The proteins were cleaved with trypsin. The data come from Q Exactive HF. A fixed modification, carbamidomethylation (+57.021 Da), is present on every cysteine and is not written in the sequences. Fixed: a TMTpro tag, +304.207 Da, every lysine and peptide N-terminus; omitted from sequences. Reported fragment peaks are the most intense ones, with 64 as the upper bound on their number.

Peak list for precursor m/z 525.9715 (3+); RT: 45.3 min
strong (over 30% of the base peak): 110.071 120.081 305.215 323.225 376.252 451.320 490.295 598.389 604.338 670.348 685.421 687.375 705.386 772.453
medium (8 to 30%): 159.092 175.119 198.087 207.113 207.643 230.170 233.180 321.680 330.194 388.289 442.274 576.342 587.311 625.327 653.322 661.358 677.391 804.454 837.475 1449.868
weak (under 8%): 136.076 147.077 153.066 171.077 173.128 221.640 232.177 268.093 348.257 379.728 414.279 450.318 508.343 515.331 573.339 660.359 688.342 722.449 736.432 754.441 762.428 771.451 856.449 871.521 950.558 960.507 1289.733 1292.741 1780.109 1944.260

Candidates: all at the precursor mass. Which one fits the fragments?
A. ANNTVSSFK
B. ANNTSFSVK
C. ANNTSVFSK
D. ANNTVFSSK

ANNTVSSFK (A). Matching the b and y ions to the spectrum gives 10 for A, 6 for B, 7 for C and 8 for D.

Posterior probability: 99%
Ions assigned: 120.081 imm. F, 305.215 whole tag, 348.257 a1, 376.252 b1, 451.320 y1, 490.295 b2, 576.342 a3, 587.311 b3-17, 598.389 y2, 604.338 b3, 677.391 a4, 685.421 y3, 687.375 b4-18, 705.386 b4, 754.441 y4-18, 772.453 y4, 804.454 b5, 871.521 y5, 960.507 b7-18